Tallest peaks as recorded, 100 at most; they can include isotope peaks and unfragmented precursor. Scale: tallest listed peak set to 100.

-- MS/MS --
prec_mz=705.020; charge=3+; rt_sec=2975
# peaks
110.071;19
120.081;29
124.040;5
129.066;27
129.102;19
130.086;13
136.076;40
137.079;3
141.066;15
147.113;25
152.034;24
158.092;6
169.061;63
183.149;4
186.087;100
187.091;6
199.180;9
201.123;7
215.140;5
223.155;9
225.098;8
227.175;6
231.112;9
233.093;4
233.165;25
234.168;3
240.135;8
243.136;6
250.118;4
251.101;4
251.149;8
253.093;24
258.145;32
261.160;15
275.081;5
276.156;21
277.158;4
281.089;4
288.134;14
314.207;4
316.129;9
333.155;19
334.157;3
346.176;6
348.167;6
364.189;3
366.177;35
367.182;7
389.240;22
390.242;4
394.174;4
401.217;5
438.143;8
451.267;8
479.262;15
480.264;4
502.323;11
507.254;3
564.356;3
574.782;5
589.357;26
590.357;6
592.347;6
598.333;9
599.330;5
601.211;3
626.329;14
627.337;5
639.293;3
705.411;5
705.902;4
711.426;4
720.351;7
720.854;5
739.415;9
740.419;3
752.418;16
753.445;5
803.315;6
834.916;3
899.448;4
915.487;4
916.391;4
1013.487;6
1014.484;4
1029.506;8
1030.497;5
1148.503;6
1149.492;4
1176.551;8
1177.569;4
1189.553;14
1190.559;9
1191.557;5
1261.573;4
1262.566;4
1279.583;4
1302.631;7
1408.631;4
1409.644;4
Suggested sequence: GQFLIDHIC[Carbamidomethyl]NYYSLLEK (confident)
Modifications: carbamidomethylation on C9
Formula: C97H145N23O28S
Intensity explained: 72%
Bond coverage: 12 of 16
Order taken from the database: G1-Q2, L4-D6, C9-N10
Labelled peaks: b2 at 186.09, b2-17 at 169.06, immonium Y at 136.08, IDH internal at 366.18, y2-18 at 258.15, immonium F at 120.08, y5 at 589.36, y1 at 147.11, FL-28 internal at 233.17, DH internal at 253.09, y3 at 389.24, y2 at 276.16, y1-18 at 129.10, immonium H at 110.07, b3 at 333.16, y6 at 752.42, LIDH internal at 479.26, FL internal at 261.16, y9 at 1189.55, y1-17 at 130.09, y4 at 502.32, y9 13C at 1190.56, LI-28 internal at 199.18, HI-28 internal at 223.16, b3-17 at 316.13, DH-28 internal at 225.10, HI internal at 251.15, C[Carbamidomethyl]NY internal at 438.14, y10 at 1302.63, y11(2+) at 720.35, SL internal at 201.12, IDH internal 13C at 367.18, a2 at 158.09, y5 13C at 590.36, LI internal at 227.18, YSL-18 internal at 346.18, LE internal at 243.14, b2 13C at 187.09, y11(2+) 13C at 720.85, C[Carbamidomethyl]N internal at 275.08, LE-28 internal at 215.14, y9 13C2 at 1191.56, y7 at 915.49, y2 13C at 277.16, YS internal at 251.10, y3 13C at 390.24, YS-18 internal at 233.09, SLL internal at 314.21, LIDH internal 13C at 480.26, b3 13C at 334.16, YSL internal at 364.19, FL-28 internal 13C at 234.17, C[Carbamidomethyl]NYY internal at 601.21, immonium Y 13C at 137.08

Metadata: Recorded for this sample: run type: standard. The fragmentation method was HCD. Sample: chemically synthesised peptides.